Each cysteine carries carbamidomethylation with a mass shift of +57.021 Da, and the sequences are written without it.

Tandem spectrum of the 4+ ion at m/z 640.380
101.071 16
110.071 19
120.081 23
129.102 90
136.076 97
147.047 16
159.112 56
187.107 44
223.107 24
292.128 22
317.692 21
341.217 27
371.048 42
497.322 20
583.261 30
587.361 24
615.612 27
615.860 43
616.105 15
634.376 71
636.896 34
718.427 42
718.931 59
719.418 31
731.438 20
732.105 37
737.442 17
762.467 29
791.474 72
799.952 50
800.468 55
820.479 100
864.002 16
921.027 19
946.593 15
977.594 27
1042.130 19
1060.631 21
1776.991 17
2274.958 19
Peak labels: 101.071 = Imm-Q, 110.071 = Imm-H, 129.102 = y1-H2O, 136.076 = Imm-Y, 159.112 = a2, 187.107 = b2, 292.128 = int. YQ, 317.692 = y5++, 341.217 = y3, 497.322 = y4, 587.361 = y10++, 615.612 = y20++++, 615.860 = y20++++ M+1, 634.376 = y5, 636.896 = y11++, 718.427 = y12++, 718.931 = y12++ M+1, 762.467 = y6, 791.474 = y19+++, 799.952 = y13++, 820.479 = y20+++, 864.002 = y14++, 946.593 = y8, 1060.631 = y9
Leading candidate: VSYQKLLKYYVLNALKHRPPK, 99%
Modifications: none; Chemical formula: C122H196N32O28; Theoretical neutral mass: 2557.4897 Da; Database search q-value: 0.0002; Protein's organism: Homo sapiens; Stretches of unproven order: Y3-L7, A14-L15, P19-K21

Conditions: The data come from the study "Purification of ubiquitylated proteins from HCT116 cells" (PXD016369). Material from Homo sapiens was analysed. The sample: strain: HCT116; material: cells; health: colon carcinoma; treatment: untreated; dose: 0 M; time: 0 min; extract: di-Gly peptide enrichment of TUBE-captured ubiquitylated proteins. Enzymatic digestion was performed using trypsin. Instrument | Q Exactive.